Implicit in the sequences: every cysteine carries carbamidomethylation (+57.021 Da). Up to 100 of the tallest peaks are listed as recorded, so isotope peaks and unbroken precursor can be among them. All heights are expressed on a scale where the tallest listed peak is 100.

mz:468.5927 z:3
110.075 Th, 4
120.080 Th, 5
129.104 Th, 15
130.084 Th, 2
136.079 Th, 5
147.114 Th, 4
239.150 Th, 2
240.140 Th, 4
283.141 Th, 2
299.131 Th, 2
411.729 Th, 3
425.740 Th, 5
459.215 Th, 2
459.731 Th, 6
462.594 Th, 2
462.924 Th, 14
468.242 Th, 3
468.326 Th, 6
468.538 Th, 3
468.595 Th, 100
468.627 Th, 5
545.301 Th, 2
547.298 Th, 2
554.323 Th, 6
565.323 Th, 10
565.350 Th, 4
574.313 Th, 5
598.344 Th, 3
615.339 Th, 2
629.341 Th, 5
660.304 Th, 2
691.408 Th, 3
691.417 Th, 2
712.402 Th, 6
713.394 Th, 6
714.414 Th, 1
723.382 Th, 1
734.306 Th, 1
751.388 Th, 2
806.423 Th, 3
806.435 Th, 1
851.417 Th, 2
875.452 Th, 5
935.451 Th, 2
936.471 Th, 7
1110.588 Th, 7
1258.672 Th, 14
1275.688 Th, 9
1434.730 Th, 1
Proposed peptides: {"KQLVEDHFLFK": "99%"}
Calculated mass: 1402.7609 Da | Intensity explained: 78% | Cleavages seen: 8 of 10 | Precursor neutral mass: 1402.756 Da | Residues whose order the peaks leave open: L3-V4, F8-L9
Peaks accounted for:
- y(1), 147.114
- y(4), 554.323
- y(5), 691.408
- y(6), 806.423
- y(7), 935.451
- y(9)^2, 574.313
- y(10), 1275.688
- b(5), 598.344
- b(6), 713.394
- b(7)^2, 425.740
- b(9), 1110.588
- b(10)^2, 629.341
- y(1)-H2O, 129.104
- y(1)-NH3, 130.084
- y(7)-H2O^2, 459.215
- y(7)-NH3^2, 459.731
- y(9)-H2O^2, 565.323
- y(10)-NH3, 1258.672
- b(2)-H2O, 239.150
- b(2)-NH3, 240.140
- b(2)-H2O^2, 120.080
- b(9)-NH3^2, 547.298
- p-H2O^3, 462.594
- p-NH3^3, 462.924
- p^3, 468.595
- Imm-H, 110.075

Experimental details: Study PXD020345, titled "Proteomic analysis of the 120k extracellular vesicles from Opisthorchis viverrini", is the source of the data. Source species: Opisthorchis viverrini. The sample: material: 120k extracellular vesicles from adult worm excretory/secretory products; medium: RPMI 1640 with 1% glucose; extract: intravesicular cargo proteins (sonication release); fraction: gel slice 4. Enzymatic digestion was performed using trypsin. Data were collected on TripleTOF 6600.